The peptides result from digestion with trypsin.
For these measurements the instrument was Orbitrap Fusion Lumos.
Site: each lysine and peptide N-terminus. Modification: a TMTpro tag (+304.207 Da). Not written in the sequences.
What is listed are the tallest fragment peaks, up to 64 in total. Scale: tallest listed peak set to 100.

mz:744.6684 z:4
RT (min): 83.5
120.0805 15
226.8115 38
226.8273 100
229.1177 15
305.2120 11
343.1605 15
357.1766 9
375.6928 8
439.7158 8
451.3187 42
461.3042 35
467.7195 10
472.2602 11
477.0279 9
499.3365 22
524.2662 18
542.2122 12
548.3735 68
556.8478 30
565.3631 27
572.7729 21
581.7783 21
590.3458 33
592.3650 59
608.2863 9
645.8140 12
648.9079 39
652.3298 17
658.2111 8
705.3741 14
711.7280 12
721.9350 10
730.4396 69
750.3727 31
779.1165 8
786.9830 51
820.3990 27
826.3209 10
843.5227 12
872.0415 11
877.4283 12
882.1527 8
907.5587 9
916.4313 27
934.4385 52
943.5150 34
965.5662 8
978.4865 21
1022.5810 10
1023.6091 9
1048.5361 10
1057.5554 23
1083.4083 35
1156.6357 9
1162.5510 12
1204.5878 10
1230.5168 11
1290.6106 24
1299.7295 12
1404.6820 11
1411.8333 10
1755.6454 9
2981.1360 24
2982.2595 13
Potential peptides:
* GVEN(+0.98)DGGLDAGLIYLADKNK	secure, 99%
PTMs: deamidation on N4
Chemical formula: C113[13C]21H218N26[15N]6O42
Monoisotopic mass: 2974.6433 Da
Explained intensity: 48%
Cleavages seen: 17 of 19
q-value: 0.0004
Protein match: Uncharacterized protein (Bd2212, Q6ML11)
Protein positions: 350-369
Observed mass: 2974.644 Da
Order taken from the database: G1-V2, L8-D9
Annotated peaks: 229.1177 = internal-VE; 305.2120 = whole tag; 343.1605 = internal-DGGL; 357.1766 = internal-GLDA; 451.3187 = y1; 461.3042 = b2; 499.3365 = y3++; 556.8478 = y4++; 565.3631 = y2; 590.3458 = b3; 592.3650 = y5++; 648.9079 = y6++; 705.3741 = b4; 721.9350 = y7-NH3++; 730.4396 = y7++; 786.9830 = y8++; 820.3990 = b5; 843.5227 = y9++; 872.0415 = y10++; 877.4283 = b6; 907.5587 = y11++; 916.4313 = b7-H2O; 934.4385 = b7; 1162.5510 = b9; 1290.6106 = b11